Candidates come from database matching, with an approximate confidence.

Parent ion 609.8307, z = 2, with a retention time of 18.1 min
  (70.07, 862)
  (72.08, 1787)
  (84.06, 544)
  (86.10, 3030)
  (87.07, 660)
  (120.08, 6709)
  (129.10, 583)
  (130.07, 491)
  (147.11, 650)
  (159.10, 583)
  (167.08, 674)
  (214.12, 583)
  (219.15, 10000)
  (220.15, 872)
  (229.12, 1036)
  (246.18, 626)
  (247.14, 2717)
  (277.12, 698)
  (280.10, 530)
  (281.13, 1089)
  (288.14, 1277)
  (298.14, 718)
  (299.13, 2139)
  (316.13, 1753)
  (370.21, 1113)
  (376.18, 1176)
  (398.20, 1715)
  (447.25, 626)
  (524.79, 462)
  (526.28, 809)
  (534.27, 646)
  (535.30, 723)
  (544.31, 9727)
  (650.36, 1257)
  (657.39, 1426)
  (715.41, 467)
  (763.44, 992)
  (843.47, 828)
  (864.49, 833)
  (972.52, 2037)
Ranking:
1) FVEWIPSNVK | very strong
PTMs: none | Molecular formula: C59H87N13O15 | Calculated monoisotopic mass: 1217.6445 Da | Bonds covered: 7 of 9 | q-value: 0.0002 | From protein: Tubulin beta chain (LOC410559, A0A7M7MTG4) | Position in protein: 363-372 | Organism: Apis mellifera | Measured neutral mass: 1217.647 Da
Explained peaks: 219.15 a2, 544.31 y5, 120.08 F immonium, 86.10 L/I immonium, 247.14 b2, 299.13 int PSN, 972.52 y8, 72.08 V immonium, 316.13 int EW, 398.20 int PSNV, 657.39 y6, 288.14 int EW-CO, 376.18 b3, 229.12 int VE, 70.07 P immonium, 843.47 y7, 147.11 y1, 246.18 y2, 447.25 y4, 214.12 int NV

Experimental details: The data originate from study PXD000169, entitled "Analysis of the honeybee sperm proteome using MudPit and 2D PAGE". Sampled organism(s): Apis mellifera. Sample details: material: sperm; time: adult male, 2-3 weeks after emergence; method: MudPIT, strong cation exchange then C18, Agilent QTOF. enzyme=trypsin.